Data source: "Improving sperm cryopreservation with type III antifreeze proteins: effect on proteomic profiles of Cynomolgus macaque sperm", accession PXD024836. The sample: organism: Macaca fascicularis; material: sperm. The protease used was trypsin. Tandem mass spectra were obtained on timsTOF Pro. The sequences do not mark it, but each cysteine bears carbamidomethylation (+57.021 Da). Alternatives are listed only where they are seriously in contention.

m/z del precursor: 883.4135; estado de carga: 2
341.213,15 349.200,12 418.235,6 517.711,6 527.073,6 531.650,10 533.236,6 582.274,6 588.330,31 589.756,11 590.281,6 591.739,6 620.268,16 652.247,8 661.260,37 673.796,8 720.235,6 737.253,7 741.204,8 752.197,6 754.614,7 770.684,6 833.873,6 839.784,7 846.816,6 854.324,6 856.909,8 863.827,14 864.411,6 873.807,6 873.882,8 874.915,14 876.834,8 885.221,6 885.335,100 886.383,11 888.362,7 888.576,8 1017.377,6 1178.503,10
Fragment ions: {"349.200": "y3 +TTK", "588.330": "y6 +PAA", "533.236": "b6", "620.268": "b7 +S", "1178.503": "b12", "589.756": "b12++", "673.796": "b14++ +PA", "874.915": "parent-NH3++"}
Proposed sequence: GPSGPHSPACMVPAATTK
Match probability: 0.60
Measured neutral mass: 1764.812 Da